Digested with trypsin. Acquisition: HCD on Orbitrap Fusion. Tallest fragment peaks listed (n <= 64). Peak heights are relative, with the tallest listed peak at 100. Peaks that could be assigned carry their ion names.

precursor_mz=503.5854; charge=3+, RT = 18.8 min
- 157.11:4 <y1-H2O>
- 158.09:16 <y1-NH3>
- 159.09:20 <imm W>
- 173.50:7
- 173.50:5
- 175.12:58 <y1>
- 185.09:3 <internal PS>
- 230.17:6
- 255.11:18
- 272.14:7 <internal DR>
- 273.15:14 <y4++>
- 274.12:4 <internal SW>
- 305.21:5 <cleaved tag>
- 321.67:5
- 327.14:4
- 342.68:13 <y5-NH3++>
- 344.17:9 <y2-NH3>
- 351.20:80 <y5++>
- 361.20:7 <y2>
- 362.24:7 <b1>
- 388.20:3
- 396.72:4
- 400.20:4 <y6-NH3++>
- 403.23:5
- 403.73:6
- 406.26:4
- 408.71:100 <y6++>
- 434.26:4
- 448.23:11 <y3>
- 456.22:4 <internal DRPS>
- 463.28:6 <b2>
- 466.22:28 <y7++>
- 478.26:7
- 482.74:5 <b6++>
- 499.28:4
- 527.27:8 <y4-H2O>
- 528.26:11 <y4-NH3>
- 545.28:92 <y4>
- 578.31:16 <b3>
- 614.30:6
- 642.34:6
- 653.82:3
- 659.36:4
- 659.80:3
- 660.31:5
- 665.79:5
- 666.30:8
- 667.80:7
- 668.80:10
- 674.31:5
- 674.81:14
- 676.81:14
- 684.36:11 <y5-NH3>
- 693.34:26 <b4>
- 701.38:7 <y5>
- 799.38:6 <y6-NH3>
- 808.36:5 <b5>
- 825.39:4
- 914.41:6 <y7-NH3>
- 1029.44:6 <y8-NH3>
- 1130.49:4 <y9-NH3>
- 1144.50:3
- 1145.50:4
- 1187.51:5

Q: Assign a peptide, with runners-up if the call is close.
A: [TMTpro]-GTDDDRPSWR (very high, 99%)